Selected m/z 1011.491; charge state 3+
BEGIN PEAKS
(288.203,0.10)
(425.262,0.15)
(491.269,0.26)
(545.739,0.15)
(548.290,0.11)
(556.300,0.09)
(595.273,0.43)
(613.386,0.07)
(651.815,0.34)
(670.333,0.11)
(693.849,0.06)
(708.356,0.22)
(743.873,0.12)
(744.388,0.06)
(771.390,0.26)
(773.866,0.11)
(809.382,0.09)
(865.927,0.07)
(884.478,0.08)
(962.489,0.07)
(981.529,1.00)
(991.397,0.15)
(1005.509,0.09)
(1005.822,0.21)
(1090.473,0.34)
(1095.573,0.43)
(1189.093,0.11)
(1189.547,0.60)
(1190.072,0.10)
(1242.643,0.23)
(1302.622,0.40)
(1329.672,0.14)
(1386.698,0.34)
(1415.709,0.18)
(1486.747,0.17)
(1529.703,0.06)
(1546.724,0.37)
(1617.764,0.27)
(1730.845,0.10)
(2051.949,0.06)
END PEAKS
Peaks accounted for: 288.203 -> y2, 425.262 -> y3, 556.300 -> y4, 771.390 -> y6, 884.478 -> y7, 981.529 -> y8, 491.269 -> y8^2+, 1095.573 -> y9, 548.290 -> y9^2+, 1242.643 -> y10, 1329.672 -> y11, 1386.698 -> y12, 693.849 -> y12^2+, 1546.724 -> y13, 773.866 -> y13^2+, 1617.764 -> y14, 809.382 -> y14^2+, 1730.845 -> y15, 865.927 -> y15^2+, 991.397 -> b8, 1090.473 -> b9, 545.739 -> b9^2+, 1189.547 -> b10, 595.273 -> b10^2+, 1302.622 -> b11, 651.815 -> b11^2+, 1415.709 -> b12, 708.356 -> b12^2+, 1486.747 -> b13, 743.873 -> b13^2+, 2051.949 -> b18, 1529.703 -> y13-NH3, 1005.822 -> p-NH3^3+
Candidates:
#1 (ac)-MENSEKTEVVLLAC(cam)GSFNPITNMHLR (prob. 0.99)
Molecular formula: C129H210N36O42S3
Calculated mass: 3031.4565 Da
Intensity explained: 93%
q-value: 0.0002
Protein match: Nicotinamide/nicotinic acid mononucleotide adenylyltransferase 1 (NMNAT1, Q9HAN9)
Location: 1-26
Organism: Homo sapiens
Neutral mass: 3031.451 Da

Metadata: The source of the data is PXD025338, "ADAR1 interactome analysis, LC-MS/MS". The sample under study is from Homo sapiens. Recorded for this sample: strain: HEK-293T; material: cells. Proteins were cut into peptides with trypsin. Instrument used: Q Exactive. Fragmentation used: HCD.